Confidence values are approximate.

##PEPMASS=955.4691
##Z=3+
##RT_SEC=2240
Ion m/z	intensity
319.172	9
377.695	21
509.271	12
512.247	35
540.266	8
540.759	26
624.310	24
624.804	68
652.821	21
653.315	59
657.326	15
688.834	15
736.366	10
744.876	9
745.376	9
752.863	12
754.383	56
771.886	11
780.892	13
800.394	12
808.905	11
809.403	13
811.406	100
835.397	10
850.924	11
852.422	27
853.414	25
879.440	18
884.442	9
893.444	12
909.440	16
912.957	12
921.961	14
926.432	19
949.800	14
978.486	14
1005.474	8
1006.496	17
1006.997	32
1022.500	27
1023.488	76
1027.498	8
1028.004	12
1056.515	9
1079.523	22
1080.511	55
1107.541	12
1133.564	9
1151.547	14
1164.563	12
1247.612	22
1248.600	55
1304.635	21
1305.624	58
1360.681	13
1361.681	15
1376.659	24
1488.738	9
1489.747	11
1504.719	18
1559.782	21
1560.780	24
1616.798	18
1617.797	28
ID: none found

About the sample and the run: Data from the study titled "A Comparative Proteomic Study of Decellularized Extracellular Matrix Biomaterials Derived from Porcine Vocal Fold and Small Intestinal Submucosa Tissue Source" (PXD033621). Origin (species): Sus scrofa. Protein digestion was performed with trypsin. Which instrument? Orbitrap Fusion.